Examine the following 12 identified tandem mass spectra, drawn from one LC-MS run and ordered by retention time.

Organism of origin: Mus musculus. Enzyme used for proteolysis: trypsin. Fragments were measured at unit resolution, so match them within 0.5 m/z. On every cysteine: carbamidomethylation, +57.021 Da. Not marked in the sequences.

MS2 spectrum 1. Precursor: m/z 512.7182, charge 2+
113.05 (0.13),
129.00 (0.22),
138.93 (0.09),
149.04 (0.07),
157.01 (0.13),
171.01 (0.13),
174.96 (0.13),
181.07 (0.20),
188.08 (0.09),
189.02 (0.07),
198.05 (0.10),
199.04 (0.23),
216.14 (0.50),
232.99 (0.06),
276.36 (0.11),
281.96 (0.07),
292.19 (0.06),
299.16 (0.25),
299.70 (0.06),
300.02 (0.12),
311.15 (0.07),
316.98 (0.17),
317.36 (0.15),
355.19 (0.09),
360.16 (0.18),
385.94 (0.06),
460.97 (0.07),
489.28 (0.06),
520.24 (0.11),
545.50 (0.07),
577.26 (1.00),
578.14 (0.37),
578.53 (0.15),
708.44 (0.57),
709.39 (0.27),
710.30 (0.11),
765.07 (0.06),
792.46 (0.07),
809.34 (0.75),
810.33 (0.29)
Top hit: TNTMGCGQR
Probability: 99%
Modifications: only the fixed ones
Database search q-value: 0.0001
Protein match: Coagulation factor XII (F12, Q80YC5)
Neutral mass: 1023.422 Da
Assigned peaks: a2 (188.08), b2-H2O (198.05), b2-NH3 (199.04), b2 (216.14), b3-H2O (299.16), y3 (360.16), y4 (520.24), y5 (577.26), y5 iso1 (578.14), y6 (708.44), y6 iso1 (709.39), y7-NH3 (792.46), y7 (809.34), y7 iso1 (810.33)

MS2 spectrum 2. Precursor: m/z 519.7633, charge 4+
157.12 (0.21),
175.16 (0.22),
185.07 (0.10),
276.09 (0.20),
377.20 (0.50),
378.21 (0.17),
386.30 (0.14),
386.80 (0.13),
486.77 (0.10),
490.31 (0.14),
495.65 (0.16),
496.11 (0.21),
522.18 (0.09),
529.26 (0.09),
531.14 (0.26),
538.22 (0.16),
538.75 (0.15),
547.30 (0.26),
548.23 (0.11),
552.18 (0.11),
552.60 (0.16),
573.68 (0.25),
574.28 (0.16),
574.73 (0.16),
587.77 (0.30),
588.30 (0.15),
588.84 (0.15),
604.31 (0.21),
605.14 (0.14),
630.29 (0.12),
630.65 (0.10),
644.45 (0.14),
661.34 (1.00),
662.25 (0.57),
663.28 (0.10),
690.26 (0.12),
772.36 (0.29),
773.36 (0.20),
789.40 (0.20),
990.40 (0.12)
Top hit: GATHCYKGDIALQGGGLTTR
Probability: 99%
Modifications: only the fixed ones
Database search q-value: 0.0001
Protein match: CD177 antigen (Cd177, Q8R2S8)
Neutral mass: 2075.024 Da
Assigned peaks: y1-H2O (157.12), y1 (175.16), y2 (276.09), y3 (377.20), y3 iso1 (378.21), y4 (490.31), b9 2+ (495.65), y5-H2O (529.26), y5 (547.30), y5 iso1 (548.23), b10 2+ (552.18), b11 2+ (587.77), y6 (604.31), y13 2+ (630.29), b12 2+ (644.45), y7 (661.34), y7 iso1 (662.25), b6 (690.26), y8-NH3 (772.36), y8 (789.40), b9 (990.40)

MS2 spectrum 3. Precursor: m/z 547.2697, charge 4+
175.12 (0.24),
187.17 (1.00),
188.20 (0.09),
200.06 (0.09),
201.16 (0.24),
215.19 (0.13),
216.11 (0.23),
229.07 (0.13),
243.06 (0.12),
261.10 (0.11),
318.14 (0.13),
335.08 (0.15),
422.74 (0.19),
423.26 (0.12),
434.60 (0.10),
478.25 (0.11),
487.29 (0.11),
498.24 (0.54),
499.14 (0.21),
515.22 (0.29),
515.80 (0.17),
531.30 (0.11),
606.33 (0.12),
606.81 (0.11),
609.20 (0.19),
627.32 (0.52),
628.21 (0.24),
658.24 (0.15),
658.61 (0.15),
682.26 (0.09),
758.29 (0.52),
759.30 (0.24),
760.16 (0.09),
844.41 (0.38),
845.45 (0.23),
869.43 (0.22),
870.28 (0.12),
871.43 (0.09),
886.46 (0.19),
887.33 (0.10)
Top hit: SKIQKLESDISAQMEYCR
Probability: 99%
Modifications: only the fixed ones
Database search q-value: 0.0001
Protein match: Fibrinogen beta chain (Fgb, Q8K0E8)
Neutral mass: 2185.050 Da
Assigned peaks: y1 (175.12), b2 (216.11), b4 2+ (229.07), y2-NH3 (318.14), y2 (335.08), y3 (498.24), y3 iso1 (499.14), b11-H2O 2+ (606.33), y4-H2O (609.20), y4 (627.32), y4 iso1 (628.21), y5 (758.29), y5 iso1 (759.30), y6 or a8 (886.46)

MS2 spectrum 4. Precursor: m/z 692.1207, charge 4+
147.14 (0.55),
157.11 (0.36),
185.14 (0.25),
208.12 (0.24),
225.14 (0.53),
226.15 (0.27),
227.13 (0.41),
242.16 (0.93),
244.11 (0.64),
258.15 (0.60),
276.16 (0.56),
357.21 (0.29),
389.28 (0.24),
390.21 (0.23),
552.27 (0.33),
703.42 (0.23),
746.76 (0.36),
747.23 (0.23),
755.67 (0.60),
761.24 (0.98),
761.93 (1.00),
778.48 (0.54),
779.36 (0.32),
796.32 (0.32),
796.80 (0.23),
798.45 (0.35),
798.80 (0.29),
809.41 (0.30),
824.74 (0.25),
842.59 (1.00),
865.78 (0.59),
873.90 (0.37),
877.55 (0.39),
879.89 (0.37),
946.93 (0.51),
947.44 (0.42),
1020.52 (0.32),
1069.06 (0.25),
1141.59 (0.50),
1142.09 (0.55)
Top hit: LQDQPNIQRTEVNTNHVLIYIEK
Probability: 90%
Modifications: none
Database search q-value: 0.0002
Protein match: Pregnancy zone protein (Pzp, Q61838)
Neutral mass: 2764.454 Da
Assigned peaks: y1 (147.14), b2-NH3 (225.14), b2 (242.16), y2 (276.16), b3 (357.21), y3 (389.28), y4 (552.27), y19 3+ (761.24), y6 (778.48), y6 iso1 (779.36), b7 (809.41), b22 3+ (873.90), y7 (877.55), y19 2+ (1141.59)

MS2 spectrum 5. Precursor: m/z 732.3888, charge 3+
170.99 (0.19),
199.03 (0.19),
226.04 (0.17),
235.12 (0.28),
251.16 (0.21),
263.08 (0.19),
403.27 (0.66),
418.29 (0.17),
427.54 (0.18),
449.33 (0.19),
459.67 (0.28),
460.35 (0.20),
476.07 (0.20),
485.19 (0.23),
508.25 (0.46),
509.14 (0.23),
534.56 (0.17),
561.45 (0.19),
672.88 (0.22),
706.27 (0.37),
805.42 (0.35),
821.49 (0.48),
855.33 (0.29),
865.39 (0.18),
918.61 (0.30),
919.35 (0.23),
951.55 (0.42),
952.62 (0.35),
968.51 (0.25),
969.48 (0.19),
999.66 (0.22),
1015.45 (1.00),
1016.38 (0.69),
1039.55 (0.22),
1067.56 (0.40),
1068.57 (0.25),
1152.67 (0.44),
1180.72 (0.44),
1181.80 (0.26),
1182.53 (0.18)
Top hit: GPVRAPQVYVLPPPAEEM[+15.9949]TK
Probability: 90%
Modifications: oxidation on M18
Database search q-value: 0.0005
Neutral mass: 2194.145 Da
Assigned peaks: a3 (226.04), y4 2+ (263.08), b8 2+ (403.27), y8 2+ (459.67), y9 2+ (508.25), b10 2+ (534.56), b7 or y6-H2O (706.27), b8 (805.42), y7 (821.49), b9 (968.51), b9 iso1 (969.48), y9 (1015.45), y9 iso1 (1016.38), b10 (1067.56), b10 iso1 (1068.57), b11 (1180.72), b11 iso1 (1181.80)

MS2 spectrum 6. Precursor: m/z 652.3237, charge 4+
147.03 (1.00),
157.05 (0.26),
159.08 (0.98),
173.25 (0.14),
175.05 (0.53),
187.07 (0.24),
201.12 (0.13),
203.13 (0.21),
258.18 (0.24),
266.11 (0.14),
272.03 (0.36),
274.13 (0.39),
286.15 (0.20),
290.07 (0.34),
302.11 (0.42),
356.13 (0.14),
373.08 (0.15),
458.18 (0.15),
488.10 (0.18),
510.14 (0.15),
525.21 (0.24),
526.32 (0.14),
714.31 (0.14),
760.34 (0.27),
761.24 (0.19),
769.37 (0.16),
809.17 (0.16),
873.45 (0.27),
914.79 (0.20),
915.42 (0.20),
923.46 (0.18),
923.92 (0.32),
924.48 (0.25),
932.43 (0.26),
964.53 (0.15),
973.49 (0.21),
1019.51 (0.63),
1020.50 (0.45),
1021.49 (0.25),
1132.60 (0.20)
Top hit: SSDADWVTEKLNQISYEDHKLK
Probability: 99%
Modifications: none
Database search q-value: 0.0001
Neutral mass: 2605.266 Da
Assigned peaks: y1 or a2 (147.03), b2-H2O (157.05), immonium W (159.08), b2 (175.05), b3-H2O (272.03), b3 (290.07), y8 2+ (510.14), y4 (525.21), y6 (769.37), y14 2+ (873.45), y7-NH3 (915.42), y15 2+ (923.92), y7 (932.43), y8 (1019.51), y8 iso1 (1020.50), y9 (1132.60)

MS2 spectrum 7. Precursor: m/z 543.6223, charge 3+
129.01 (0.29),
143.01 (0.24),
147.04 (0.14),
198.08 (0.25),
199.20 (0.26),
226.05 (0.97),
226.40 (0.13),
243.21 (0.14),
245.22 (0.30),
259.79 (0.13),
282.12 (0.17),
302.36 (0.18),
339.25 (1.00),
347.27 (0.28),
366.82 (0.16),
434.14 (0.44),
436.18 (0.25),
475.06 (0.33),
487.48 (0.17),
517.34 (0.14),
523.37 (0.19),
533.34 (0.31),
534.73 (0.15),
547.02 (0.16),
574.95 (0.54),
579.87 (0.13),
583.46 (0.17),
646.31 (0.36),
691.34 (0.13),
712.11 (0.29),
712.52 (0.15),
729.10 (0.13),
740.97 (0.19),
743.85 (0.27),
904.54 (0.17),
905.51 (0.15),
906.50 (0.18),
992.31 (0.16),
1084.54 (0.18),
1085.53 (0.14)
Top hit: AAPQLPM[+15.9949]EELVSLSK
Probability: 99%
Modifications: oxidation on M7
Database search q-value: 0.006
Protein match: Afamin (Afm, O89020)
Neutral mass: 1627.845 Da
Assigned peaks: y1-H2O (129.01), b2 (143.01), y1 (147.04), y3 (347.27), y4 (434.14), y9-H2O 2+ (517.34), y5 (533.34), y10 2+ (574.95), y6 (646.31), y13 2+ (743.85), y8 (904.54)

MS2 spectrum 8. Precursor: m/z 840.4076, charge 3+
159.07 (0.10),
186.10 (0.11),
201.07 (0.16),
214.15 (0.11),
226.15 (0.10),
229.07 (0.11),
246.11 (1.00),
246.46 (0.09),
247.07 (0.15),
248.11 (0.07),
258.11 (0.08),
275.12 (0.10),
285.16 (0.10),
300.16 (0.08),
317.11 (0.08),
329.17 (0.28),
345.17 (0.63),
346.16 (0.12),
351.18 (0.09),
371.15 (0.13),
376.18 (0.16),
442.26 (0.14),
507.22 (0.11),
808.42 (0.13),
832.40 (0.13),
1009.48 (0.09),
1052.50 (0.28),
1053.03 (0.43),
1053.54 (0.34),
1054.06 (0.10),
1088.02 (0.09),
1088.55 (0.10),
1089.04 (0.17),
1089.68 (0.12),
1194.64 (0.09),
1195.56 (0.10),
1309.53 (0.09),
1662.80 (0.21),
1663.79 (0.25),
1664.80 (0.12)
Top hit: MNVAPACLPQKDWAESTLMTQK
Probability: 90%
Modifications: only the fixed ones
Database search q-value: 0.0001
Protein match: Coagulation factor X (F10, O88947)
Neutral mass: 2518.201 Da
Assigned peaks: immonium W (159.07), b2-NH3 (229.07), b2 (246.11), y2-NH3 (258.11), y2 (275.12), a3 (317.11), b3 (345.17), y3 (376.18), y4 (507.22), y7 (808.42), y14 2+ (832.40), y18 2+ (1052.50), y19 2+ (1088.02), y10 or y21 2+ (1194.64), y11 (1309.53), y14 (1662.80), y14 iso1 (1663.79)

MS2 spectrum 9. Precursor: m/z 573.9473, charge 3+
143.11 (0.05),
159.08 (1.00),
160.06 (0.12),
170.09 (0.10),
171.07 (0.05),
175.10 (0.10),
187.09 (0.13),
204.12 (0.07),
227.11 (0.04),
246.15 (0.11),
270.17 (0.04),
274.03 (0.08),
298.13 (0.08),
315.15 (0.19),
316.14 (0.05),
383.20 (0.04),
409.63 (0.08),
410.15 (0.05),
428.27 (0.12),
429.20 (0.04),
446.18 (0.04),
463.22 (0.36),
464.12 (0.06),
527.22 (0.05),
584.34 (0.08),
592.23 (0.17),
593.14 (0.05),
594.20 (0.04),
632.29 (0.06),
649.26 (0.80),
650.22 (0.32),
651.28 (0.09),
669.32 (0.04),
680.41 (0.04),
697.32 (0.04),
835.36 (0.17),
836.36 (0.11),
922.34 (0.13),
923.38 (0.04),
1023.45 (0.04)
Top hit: WQLVGITSWGEGCAR
Probability: 99%
Modifications: only the fixed ones
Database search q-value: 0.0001
Protein match: Plasma kallikrein (Klkb1, P26262)
Neutral mass: 1718.820 Da
Assigned peaks: immonium W (159.08), y1 (175.10), y2 (246.15), b2-NH3 (298.13), b2 (315.15), b3 (428.27), b3 iso1 (429.20), y4-NH3 (446.18), y4 (463.22), y4 iso1 (464.12), b5 (584.34), y5 (592.23), y5 iso1 (593.14), y6-NH3 (632.29), y6 (649.26), y6 iso1 (650.22), b6-NH3 (680.41), b6 (697.32), y7 (835.36), y7 iso1 (836.36), y8 (922.34), y8 iso1 (923.38), y9 (1023.45)

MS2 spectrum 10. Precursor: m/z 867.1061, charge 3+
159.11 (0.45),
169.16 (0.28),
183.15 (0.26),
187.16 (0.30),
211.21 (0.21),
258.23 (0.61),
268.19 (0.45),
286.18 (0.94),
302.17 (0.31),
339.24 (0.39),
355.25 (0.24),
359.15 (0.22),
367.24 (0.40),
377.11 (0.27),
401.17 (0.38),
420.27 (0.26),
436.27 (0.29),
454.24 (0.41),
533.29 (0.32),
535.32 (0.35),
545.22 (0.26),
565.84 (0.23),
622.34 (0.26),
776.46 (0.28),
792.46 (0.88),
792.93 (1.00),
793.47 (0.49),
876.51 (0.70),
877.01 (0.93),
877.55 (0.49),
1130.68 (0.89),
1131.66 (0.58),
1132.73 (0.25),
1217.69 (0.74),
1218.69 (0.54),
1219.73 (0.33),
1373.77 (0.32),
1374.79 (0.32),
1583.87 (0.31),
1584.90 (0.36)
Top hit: VWDCTWPAPLGVSPGTVKDICIK
Probability: 90%
Modifications: only the fixed ones
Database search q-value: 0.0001
Protein match: Leukemia inhibitory factor receptor (Lifr, P42703)
Neutral mass: 2598.296 Da
Assigned peaks: immonium W (159.11), a2 (258.23), b2-H2O (268.19), b2 (286.18), b3 (401.17), y3 (420.27), y4 (533.29), y10 2+ (565.84), y6 (776.46), y15 2+ (792.93), y17 2+ (876.51), y10 (1130.68), y10 iso1 (1131.66), y11 (1217.69), y11 iso1 (1218.69), y13 (1373.77), y13 iso1 (1374.79), y15 (1583.87), y15 iso1 (1584.90)

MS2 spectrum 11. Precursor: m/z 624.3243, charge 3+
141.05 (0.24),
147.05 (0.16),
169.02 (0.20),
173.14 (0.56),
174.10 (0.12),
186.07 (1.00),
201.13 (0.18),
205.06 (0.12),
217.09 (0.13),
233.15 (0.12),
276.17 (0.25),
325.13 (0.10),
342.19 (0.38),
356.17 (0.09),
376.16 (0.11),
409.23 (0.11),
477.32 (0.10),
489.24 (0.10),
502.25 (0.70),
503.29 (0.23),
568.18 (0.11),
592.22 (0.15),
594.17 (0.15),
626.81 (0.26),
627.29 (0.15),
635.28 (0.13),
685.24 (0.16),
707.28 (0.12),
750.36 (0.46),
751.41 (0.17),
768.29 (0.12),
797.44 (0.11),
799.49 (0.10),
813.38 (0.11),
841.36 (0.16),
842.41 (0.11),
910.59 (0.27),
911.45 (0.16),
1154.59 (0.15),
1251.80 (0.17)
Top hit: ANVGFLPPFPTLDPEEK
Probability: 90%
Modifications: none
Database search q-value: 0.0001
Protein match: Afamin (Afm, O89020)
Neutral mass: 1869.951 Da
Assigned peaks: y1 (147.05), b2-NH3 (169.02), b2 (186.07), y2 (276.17), b4-NH3 (325.13), b4 (342.19), b5 (489.24), y4 (502.25), y4 iso1 (503.29), y11-NH3 2+ or y11-H2O 2+ (626.81), y11 2+ (635.28), b13 2+ (685.24), y7-H2O (813.38), y10-H2O (1154.59)

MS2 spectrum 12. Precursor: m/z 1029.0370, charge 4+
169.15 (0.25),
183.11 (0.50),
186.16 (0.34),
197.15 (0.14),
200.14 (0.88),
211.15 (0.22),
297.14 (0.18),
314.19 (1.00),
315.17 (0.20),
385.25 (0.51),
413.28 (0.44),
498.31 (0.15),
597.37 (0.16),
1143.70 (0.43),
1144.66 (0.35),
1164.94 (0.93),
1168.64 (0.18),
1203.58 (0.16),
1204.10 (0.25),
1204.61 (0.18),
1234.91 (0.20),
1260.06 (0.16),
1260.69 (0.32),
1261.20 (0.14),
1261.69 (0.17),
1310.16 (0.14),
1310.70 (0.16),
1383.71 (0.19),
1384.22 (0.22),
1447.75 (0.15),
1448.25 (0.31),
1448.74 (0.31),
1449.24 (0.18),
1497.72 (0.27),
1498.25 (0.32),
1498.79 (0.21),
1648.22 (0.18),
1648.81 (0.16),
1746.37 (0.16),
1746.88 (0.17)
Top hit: AQNVPLPVSTLVEFVIAATDCTAKEVTDPAKCNLLAEK
Probability: 90%
Modifications: only the fixed ones
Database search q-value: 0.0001
Protein match: Alpha-2-HS-glycoprotein (Ahsg, P29699)
Neutral mass: 4112.119 Da
Assigned peaks: b2-NH3 (183.11), b2 (200.14), b3-NH3 (297.14), b3 (314.19), a4 (385.25), b4 (413.28), y10 (1143.70), y10 iso1 (1144.66), y22 2+ (1203.58), y23 2+ (1260.06), y24 2+ (1310.16), y26 2+ (1447.75), y27 2+ (1497.72), y30 2+ (1648.22), y32 2+ (1746.37)